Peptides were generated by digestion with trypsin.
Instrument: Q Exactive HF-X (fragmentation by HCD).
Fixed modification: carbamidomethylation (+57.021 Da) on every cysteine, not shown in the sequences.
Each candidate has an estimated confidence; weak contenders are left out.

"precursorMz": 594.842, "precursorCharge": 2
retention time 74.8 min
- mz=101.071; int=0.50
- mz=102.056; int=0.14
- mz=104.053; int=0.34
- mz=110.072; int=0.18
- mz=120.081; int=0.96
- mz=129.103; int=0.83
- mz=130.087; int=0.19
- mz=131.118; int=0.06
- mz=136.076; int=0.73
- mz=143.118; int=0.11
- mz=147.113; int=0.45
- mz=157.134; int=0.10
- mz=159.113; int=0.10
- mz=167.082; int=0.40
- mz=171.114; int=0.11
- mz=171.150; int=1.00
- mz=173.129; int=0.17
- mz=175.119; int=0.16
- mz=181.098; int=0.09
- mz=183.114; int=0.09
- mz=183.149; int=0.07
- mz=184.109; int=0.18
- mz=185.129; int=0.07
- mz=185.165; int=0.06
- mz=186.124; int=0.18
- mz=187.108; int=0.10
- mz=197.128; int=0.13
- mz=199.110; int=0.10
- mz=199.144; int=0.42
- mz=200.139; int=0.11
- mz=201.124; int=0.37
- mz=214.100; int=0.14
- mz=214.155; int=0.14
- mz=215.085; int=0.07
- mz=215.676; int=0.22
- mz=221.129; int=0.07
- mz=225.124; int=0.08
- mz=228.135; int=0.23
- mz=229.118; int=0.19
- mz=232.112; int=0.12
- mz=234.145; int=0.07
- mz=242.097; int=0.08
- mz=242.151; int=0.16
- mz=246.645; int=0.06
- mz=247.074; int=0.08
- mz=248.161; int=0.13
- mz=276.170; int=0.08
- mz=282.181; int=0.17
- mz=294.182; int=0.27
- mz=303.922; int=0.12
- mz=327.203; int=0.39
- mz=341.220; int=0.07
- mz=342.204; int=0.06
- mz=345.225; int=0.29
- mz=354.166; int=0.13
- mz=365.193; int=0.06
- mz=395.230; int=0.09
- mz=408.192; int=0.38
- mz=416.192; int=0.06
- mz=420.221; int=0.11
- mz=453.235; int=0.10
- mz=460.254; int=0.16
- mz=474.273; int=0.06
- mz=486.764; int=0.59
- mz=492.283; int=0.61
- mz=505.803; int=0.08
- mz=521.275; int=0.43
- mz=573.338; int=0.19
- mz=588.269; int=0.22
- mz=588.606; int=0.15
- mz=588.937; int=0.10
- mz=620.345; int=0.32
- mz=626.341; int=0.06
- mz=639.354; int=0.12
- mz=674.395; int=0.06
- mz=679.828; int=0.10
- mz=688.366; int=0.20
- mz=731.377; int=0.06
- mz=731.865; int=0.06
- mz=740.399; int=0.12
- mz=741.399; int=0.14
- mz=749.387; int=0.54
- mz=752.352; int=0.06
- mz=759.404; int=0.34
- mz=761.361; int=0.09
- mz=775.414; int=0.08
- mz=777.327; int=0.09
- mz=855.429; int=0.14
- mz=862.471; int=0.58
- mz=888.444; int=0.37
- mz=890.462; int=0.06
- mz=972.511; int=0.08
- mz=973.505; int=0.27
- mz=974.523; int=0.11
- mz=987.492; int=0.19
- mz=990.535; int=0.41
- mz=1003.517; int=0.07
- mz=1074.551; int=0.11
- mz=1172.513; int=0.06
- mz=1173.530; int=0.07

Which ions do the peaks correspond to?
Q immonium: 101.071
E immonium: 102.056
y1-18: 129.103
y1-17: 130.087
y1: 147.113
a2: 171.150
b2: 199.144
y2: 248.161
b3: 327.203
int. VQL: 341.220
int. LEV: 342.204
y3: 408.192
y8-18^2: 486.764
y4: 521.275
y5: 620.345
y6-18: 731.377
y6: 749.387
y7: 862.471
y8-18: 972.511
y8-17: 973.505
y8: 990.535

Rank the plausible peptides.
  VVQLEVLCTK (highly likely, 90%)
Likely interfering peptide: QMYGKGEMDTFPTFK [z=3] - y2 294.182, y3 395.230, y4 492.283, y5 639.354, y6 740.399, y7 855.429